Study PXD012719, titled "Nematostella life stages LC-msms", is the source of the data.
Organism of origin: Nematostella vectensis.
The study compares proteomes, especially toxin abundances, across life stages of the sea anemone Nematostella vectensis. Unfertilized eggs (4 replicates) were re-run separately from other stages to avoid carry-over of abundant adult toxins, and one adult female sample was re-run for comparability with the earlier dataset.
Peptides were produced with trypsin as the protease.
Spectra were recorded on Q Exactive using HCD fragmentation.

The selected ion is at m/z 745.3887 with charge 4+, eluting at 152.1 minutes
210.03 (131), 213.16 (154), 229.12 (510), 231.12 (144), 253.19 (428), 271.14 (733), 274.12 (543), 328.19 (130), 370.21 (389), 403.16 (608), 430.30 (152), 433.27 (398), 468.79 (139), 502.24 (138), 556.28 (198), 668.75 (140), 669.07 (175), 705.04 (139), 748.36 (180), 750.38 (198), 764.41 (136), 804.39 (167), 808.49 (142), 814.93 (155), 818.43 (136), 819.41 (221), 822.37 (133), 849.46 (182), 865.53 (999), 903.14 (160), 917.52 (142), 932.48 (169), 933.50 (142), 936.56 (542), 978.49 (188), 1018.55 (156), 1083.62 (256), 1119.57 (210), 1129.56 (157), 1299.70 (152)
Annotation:
865.53  y8
403.16  b3
274.12  b2
936.56  y9
229.12  internal-VE
433.27  y8++
370.21  internal-AGQI
1083.62  y10
814.93  y15++
213.16  internal-VL
1299.70  y12
430.30  y4
808.49  y7
468.79  y9++
502.24  b4
764.41  y14++
328.19  internal-VEV
ID: (+43.01)-MVEVLAEEAHVVTPMSEFAGQIHAIVK - long shot, 35%
Observed mass: 2977.526 Da